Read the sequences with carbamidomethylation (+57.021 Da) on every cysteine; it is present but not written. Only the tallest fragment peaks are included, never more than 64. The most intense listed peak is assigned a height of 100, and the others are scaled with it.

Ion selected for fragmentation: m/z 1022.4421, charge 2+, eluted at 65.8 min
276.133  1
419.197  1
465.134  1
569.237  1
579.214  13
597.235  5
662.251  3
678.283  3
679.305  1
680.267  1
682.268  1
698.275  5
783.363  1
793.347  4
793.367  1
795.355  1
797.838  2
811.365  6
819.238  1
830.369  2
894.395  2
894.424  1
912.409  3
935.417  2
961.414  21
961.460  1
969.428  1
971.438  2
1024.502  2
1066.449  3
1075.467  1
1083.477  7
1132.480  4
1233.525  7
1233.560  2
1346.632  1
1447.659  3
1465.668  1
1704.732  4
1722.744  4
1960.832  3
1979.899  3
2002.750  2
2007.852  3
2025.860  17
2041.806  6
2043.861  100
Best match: SSFQM(+15.99)TLTGNPWVCDER
Confidence: 99%
Calculated monoisotopic mass: 2042.8826 Da
Error: -6.3 ppm
Share of listed intensity explained: 42%
Backbone bonds with an ion: 12 of 16
Order taken from the database: P11-W12, D15-R17
Peaks accounted for: int FQ = 276.133, y3 = 419.197, a5 = 569.237, y4 = 579.214, b5 = 597.235, y5 = 678.283, b6-H2O = 680.267, b6 = 698.275, a7 = 783.363, b7-H2O = 793.347, y13 2+ = 797.838, b7 = 811.365, b8-H2O = 894.395, b8 = 912.409, y15 2+ = 935.417, y7 = 961.414, b9 = 969.428, b10-NH3 = 1066.449, y8 = 1075.467, b10 = 1083.477, y9 = 1132.480, y10 = 1233.525, y11 = 1346.632, y12 = 1447.659, b13 = 1465.668, y14-H2O = 1704.732, y14 = 1722.744

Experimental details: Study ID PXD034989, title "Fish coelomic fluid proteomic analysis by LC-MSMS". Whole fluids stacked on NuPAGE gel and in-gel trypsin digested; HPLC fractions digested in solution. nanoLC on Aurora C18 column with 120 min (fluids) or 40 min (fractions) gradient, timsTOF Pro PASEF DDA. The proteins underwent trypsin digestion. Spectra were acquired on timsTOF Pro.